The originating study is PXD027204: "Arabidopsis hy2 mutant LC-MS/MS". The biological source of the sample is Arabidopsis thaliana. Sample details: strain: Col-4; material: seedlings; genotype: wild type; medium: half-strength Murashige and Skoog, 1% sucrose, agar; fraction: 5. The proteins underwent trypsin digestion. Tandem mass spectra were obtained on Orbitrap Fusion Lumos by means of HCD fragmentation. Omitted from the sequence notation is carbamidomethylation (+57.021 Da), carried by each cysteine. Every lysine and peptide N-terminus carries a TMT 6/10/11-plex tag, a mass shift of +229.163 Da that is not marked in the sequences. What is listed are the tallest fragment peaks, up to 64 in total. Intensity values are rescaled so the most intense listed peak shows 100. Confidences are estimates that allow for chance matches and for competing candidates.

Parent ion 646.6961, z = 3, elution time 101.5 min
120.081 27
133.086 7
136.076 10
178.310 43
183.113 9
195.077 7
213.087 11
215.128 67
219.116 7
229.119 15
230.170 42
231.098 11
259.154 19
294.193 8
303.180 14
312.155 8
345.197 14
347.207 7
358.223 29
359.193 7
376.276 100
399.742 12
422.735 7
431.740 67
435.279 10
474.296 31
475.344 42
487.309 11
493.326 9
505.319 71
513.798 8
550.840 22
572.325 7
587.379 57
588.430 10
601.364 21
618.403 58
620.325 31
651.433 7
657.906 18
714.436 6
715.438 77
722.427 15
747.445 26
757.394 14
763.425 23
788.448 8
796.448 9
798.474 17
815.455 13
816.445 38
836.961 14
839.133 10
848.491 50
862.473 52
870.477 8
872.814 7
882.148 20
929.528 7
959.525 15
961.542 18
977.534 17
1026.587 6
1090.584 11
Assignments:
mz,ion
213.087,internal-ET-H2O
229.119,internal-VE
230.170,intact tag
231.098,internal-ET
376.276,y1+
474.296,b2+
487.309,y2-H2O+
505.319,y2+
587.379,b3+
618.403,y3+
715.438,b4+
747.445,y4+
798.474,b5-CH4SO+
848.491,y5+
862.473,b5+
959.525,y6-H2O+
961.542,b6+
977.534,y6+
1026.587,b7-CH4SO+
1090.584,b7+
Best candidate: MLIQM(ox)VETELEK (confident, 99%)
Modified residues: oxidation on M5
Calculated monoisotopic mass: 1937.0619 Da
Precursor mass error: +2.3 ppm
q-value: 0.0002
Order not shown by the fragments: M1-L2